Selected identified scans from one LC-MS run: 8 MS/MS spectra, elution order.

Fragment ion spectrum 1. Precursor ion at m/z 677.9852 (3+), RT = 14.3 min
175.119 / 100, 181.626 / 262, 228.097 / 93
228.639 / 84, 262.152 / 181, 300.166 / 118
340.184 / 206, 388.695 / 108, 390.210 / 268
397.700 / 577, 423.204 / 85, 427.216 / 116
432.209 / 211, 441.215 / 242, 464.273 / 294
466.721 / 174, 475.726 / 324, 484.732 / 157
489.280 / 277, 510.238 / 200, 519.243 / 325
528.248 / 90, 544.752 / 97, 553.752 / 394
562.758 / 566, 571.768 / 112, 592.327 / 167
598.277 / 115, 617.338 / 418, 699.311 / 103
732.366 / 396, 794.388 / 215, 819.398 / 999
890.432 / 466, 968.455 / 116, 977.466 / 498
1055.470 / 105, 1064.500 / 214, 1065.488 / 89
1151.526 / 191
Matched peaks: 175.119 y1, 262.152 y2, 390.210 y3, 489.280 y4, 617.338 y5, 732.366 y6, 819.398 y7, 890.432 y8, 977.466 y9, 1064.500 y10, 1151.526 y11, 464.273 b4, 592.327 b5, 340.184 b6^2+, 794.388 b7, 397.700 b7^2+, 441.215 b8^2+, 968.455 b9, 484.732 b9^2+, 528.248 b10^2+, 571.768 b11^2+, 300.166 y5-H2O^2+, 388.695 b7-H2O^2+, 432.209 b8-H2O^2+, 475.726 b9-H2O^2+, 519.243 b10-H2O^2+, 562.758 b11-H2O^2+, 598.277 b12-H2O^2+, 699.311 b14-H2O^2+
Sequence: LRGHQSDSSSSASDQVQSR
Probability: 99%
Other candidates: none
Modified residues: none; Theoretical neutral mass: 2030.9366 Da; Backbone bonds with an ion: 15 of 18

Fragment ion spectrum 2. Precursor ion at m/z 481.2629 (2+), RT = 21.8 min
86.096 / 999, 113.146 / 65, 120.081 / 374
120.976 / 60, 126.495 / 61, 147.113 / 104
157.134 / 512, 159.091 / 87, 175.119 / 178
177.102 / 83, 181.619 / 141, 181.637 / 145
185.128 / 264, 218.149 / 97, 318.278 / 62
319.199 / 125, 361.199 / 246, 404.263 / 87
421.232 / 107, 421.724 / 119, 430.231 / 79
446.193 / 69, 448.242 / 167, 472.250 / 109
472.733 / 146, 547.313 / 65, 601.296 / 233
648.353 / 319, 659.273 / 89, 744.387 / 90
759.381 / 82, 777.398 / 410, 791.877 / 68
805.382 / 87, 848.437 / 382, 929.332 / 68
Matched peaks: 147.113 y1, 218.149 y2, 319.199 y3, 448.242 y4, 547.313 y5, 648.353 y6, 777.398 y7, 848.437 y8, 185.128 b2, 744.387 b7, 430.231 y4-H2O, 759.381 y7-H2O, 157.134 a2, 472.250 prec-H2O^2+, 86.096 immonium L/I
Sequence: LAETVETAK
Probability: 99%
Other candidates: none
Modified residues: none; Theoretical neutral mass: 960.5128 Da; Backbone bonds with an ion: 8 of 8

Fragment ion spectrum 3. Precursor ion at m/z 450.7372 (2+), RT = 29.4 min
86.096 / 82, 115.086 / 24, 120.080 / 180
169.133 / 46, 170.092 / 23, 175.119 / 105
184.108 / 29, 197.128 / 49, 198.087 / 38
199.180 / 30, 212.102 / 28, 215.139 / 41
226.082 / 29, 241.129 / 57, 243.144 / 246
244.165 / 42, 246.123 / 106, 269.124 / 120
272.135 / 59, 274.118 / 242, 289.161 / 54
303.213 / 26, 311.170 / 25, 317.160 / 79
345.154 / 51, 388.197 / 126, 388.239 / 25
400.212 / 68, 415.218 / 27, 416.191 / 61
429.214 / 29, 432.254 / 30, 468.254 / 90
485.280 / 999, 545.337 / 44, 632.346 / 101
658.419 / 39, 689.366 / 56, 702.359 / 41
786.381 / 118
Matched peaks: 244.165 y2, 702.359 y6, 400.212 y7^2+, 86.096 immonium L/I
Sequence: TPDLETPK
Probability: 90%
Other candidates: none
Modified residues: none; Theoretical neutral mass: 899.4600 Da; Backbone bonds with an ion: 3 of 7

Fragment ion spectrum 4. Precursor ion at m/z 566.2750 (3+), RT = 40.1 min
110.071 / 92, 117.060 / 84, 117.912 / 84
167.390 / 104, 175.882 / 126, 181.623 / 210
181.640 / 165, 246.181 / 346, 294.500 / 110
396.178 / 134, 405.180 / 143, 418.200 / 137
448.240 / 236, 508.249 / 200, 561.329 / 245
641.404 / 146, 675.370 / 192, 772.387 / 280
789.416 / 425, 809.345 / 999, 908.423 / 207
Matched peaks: 246.181 y2, 448.240 y4, 561.329 y5, 675.370 y6, 789.416 y7, 508.249 b5, 809.345 b8, 405.180 b8^2+, 908.423 b9, 772.387 y7-NH3, 110.071 immonium H
Sequence: ALHGEGEDVNNLSDVK
Probability: 90%
Other candidates: none
Modified residues: none; Theoretical neutral mass: 1695.8064 Da; Backbone bonds with an ion: 7 of 15

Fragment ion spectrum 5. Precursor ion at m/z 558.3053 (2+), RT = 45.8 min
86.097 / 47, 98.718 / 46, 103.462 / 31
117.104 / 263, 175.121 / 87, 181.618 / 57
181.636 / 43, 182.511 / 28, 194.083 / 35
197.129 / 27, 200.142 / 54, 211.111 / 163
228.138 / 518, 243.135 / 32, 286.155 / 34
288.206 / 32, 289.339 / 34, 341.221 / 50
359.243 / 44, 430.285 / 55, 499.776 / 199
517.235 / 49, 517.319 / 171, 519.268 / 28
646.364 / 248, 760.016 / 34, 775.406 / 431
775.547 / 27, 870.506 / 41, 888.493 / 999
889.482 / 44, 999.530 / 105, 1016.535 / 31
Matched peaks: 175.121 y1, 288.206 y2, 359.243 y3, 430.285 y4, 517.319 y5, 646.364 y6, 775.406 y7, 888.493 y8, 1016.535 y9, 228.138 b2, 341.221 b3, 999.530 y9-NH3, 499.776 y9-H2O^2+, 211.111 b2-NH3, 200.142 a2, 243.135 LE internal, 86.097 immonium L/I
Sequence: VQLEESAALR
Probability: 99%
Other candidates: none
Modified residues: none; Theoretical neutral mass: 1114.5982 Da; Backbone bonds with an ion: 9 of 9

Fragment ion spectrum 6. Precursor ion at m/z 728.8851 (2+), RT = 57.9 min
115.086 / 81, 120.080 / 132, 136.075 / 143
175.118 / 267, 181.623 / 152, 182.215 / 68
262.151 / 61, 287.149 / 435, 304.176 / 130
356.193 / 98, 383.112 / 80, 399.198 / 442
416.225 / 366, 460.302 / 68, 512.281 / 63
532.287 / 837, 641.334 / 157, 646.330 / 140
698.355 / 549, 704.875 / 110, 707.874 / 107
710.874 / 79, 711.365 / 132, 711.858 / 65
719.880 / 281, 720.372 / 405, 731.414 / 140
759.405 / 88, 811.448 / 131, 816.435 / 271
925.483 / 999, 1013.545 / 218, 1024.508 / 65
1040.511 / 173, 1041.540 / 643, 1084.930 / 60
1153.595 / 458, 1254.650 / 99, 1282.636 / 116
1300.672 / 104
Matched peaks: 175.118 y1, 262.151 y2, 416.225 y4, 641.334 y6, 698.355 y7, 811.448 y8, 925.483 y9, 1040.511 y10, 1153.595 y11, 304.176 b2, 532.287 b4, 646.330 b5, 816.435 b7, 1041.540 b9, 399.198 y4-NH3, 287.149 b2-NH3, 1013.545 a9, 719.880 prec-H2O^2+, 720.372 prec-NH3^2+, 120.080 immonium F
Sequence: FRLDNLGPQPGSR
Probability: 99%
Other candidates: none
Modified residues: none; Theoretical neutral mass: 1455.7583 Da; Backbone bonds with an ion: 9 of 12

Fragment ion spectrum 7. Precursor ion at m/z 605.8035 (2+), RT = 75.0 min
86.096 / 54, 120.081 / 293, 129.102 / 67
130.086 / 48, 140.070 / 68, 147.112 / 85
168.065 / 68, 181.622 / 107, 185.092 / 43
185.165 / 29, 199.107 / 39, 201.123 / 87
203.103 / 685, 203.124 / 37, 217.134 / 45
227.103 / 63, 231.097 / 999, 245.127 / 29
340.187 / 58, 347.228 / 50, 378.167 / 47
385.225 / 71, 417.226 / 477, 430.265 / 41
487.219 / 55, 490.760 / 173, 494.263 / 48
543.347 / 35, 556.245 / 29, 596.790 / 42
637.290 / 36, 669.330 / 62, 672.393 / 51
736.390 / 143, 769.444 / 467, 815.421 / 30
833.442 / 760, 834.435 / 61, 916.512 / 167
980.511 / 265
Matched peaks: 147.112 y1, 347.228 y3, 494.263 y4, 736.390 y6, 833.442 y7, 417.226 y7^2+, 980.511 y8, 490.760 y8^2+, 231.097 b2, 378.167 b3, 129.102 y1-H2O, 130.086 y1-NH3, 430.265 y4-CH4SO, 543.347 y5-CH4SO, 672.393 y6-CH4SO, 769.444 y7-CH4SO, 385.225 y7-CH4SO^2+, 916.512 y8-CH4SO, 203.103 a2, 199.107 PE-CO internal, 201.123 SI internal, 217.134 FP-CO internal, 227.103 PE internal, 245.127 FP internal, 340.187 PEL internal, 487.219 PELM[+15.9949] internal, 86.096 immonium L/I, 120.081 immonium F
Sequence: TEFPELM[+15.9949]SIK
Probability: 99%
Other candidates: none
Modified residues: oxidation on M7; Theoretical neutral mass: 1209.5951 Da; Backbone bonds with an ion: 6 of 9

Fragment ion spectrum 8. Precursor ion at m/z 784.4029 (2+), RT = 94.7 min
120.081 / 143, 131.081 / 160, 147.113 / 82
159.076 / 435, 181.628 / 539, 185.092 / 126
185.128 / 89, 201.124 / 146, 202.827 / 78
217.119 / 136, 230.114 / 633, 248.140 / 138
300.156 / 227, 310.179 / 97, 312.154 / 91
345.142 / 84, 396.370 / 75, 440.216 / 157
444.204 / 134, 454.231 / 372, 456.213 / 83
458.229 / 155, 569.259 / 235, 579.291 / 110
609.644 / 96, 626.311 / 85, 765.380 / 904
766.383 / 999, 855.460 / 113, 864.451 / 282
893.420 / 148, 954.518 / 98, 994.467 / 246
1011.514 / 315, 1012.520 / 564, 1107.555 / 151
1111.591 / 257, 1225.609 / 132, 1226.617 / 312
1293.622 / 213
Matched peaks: 147.113 y1, 310.179 y2, 454.231 y4, 569.259 y5, 765.380 y7, 864.451 y8, 1011.514 y9, 1225.609 y11, 159.076 b2, 230.114 b3, 458.229 b5, 440.216 b5-H2O, 131.081 a2, 185.128 AL internal, 300.156 ALD internal, 312.154 PVD internal, 456.213 PVDGS internal, 120.081 immonium F
Sequence: SAALDVFVPVDGSYK
Probability: 99%
Other candidates: none
Modified residues: none; Theoretical neutral mass: 1566.7930 Da; Backbone bonds with an ion: 11 of 14

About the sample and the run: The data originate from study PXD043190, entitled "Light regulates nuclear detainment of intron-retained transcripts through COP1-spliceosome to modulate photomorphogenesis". The sample material stems from Arabidopsis thaliana. Sample details: genotype: DCS1 overexpression (YFP tag); treatment: immunoprecipitation bait DCS1 (YFP tag). The proteins were cleaved with trypsin. Tandem mass spectra were obtained on Orbitrap Fusion by means of HCD fragmentation.